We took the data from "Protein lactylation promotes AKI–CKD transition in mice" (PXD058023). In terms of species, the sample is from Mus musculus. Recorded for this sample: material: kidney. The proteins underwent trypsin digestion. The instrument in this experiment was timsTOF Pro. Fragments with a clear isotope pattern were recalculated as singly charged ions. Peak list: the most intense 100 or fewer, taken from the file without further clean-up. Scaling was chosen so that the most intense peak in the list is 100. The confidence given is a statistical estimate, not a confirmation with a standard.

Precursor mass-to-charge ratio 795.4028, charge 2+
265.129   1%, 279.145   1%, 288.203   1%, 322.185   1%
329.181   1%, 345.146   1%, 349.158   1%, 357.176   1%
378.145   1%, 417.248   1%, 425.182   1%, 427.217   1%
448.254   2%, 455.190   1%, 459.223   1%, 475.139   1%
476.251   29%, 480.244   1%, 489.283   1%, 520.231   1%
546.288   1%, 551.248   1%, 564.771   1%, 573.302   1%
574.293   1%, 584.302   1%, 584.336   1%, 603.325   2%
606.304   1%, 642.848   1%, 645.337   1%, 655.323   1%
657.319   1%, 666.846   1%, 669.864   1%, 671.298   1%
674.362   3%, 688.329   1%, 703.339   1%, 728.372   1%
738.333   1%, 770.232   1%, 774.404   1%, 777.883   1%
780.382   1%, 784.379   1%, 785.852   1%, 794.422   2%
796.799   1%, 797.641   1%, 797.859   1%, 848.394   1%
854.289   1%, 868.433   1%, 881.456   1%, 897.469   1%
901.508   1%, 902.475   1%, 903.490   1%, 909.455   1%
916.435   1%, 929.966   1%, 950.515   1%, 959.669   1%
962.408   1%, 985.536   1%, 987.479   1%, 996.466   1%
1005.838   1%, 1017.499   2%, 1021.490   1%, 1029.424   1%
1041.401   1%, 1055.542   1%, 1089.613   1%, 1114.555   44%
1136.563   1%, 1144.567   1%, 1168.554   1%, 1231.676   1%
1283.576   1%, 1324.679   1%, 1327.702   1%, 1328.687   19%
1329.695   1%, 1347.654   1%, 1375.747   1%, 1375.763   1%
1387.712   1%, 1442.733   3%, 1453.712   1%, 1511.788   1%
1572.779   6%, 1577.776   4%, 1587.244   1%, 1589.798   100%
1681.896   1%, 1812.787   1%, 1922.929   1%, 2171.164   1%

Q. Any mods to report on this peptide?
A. Yes, specifically hydroxyisobutyrylation on K3.

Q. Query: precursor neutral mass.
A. 1588.791 Da, obtained as 2 × (m/z − 1.00728).

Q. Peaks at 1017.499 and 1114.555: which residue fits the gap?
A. Measured gap 97.056 versus residue mass 97.053: a match to proline (P).

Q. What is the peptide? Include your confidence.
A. FNK[hydroxyisobutyryl]PDIDAWELR
Confidence: 0.90
Close rivals: n/a

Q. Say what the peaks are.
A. 288.203 y2, 329.181 internal NK[hydroxyisobutyryl], 417.248 y3, 427.217 internal K[hydroxyisobutyryl]PD, 448.254 a3, 459.223 b3-NH3, 476.251 b3, 573.302 b4, 603.325 y4, 671.298 b5-NH3, 674.362 y5, 688.329 b5, 902.475 y7, 916.435 b7, 987.479 b8, 1017.499 y8, 1114.555 y9, 1328.687 y10, 1329.695 y10 isotope, 1442.733 y11, 1589.798 prec